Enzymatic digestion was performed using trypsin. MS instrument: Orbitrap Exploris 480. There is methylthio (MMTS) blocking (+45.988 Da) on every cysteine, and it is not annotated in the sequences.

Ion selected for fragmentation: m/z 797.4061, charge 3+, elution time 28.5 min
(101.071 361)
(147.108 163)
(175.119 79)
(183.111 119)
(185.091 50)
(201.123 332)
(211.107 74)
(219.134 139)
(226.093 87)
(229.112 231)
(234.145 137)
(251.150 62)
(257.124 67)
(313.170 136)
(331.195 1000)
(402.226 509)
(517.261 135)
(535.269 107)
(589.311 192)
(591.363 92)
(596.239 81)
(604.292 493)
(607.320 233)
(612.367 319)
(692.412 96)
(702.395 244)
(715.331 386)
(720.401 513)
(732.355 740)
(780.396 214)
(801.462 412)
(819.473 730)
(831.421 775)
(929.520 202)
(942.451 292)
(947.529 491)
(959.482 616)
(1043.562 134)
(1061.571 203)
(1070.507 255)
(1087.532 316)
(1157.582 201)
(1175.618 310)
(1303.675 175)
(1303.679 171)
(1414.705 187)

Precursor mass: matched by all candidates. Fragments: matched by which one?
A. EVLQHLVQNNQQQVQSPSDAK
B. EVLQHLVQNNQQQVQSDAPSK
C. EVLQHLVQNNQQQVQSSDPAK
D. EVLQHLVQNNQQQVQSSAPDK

B. Matched b and y ions: 14 for A, 16 for B, 14 for C and 14 for D.

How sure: almost certain
Explained peaks: {"101.071": "immonium Q", "185.091": "int PS", "201.123": "a2", "211.107": "b2-H2O", "234.145": "y2", "251.150": "int HL", "257.124": "int QQ", "331.195": "y3", "517.261": "y5", "535.269": "y10-H2O++", "589.311": "b5-H2O", "604.292": "y6", "607.320": "b5", "692.412": "a6", "702.395": "b6-H2O", "715.331": "y7-NH3", "720.401": "b6", "732.355": "y7", "780.396": "b13++", "801.462": "b7-H2O", "819.473": "b7", "831.421": "y8", "929.520": "b8-H2O", "942.451": "y9-NH3", "947.529": "b8", "959.482": "y9", "1043.562": "b9-H2O", "1061.571": "b9", "1070.507": "y10-NH3", "1087.532": "y10", "1175.618": "b10", "1303.675": "b11", "1414.705": "b12-NH3"}